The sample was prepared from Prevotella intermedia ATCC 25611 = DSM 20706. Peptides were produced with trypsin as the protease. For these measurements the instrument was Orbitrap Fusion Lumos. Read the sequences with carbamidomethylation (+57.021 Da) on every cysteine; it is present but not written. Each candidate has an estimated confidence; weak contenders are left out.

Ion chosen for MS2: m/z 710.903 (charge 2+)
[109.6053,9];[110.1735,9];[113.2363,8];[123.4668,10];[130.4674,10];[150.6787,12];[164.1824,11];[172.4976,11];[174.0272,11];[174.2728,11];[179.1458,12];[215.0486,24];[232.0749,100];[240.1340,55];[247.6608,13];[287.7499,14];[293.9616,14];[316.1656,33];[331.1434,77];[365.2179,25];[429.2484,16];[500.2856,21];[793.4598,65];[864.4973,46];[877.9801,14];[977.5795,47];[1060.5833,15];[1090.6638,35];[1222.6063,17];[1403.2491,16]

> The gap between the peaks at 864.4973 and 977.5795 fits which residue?
The two peaks differ by 113.0822; this matches leucine or isoleucine (L/I), residue mass 113.0841.

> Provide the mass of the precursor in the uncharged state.
It comes to 1419.791 Da, via (m/z − 1.00728) × 2.

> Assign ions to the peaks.
232.0749 -> b2 | 240.1340 -> int APA | 316.1656 -> int PAF | 331.1434 -> b3 | 365.2179 -> y3 | 429.2484 -> int PAFI | 793.4598 -> y7 | 864.4973 -> y8 | 977.5795 -> y9 | 1090.6638 -> y10

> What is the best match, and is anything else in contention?
ACVLIAPAFIFAK, 99%

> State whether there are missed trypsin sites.
None.

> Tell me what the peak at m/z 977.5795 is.
m/z 977.5795 = y9; the last 9 residues (IAPAFIFAK), charge 1+.

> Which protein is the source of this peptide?
Crp/Fnr family transcriptional regulator (CLI71_02930, A0A2A6EGC1), residues 80 to 92 (other genes whose proteins hold it: 5).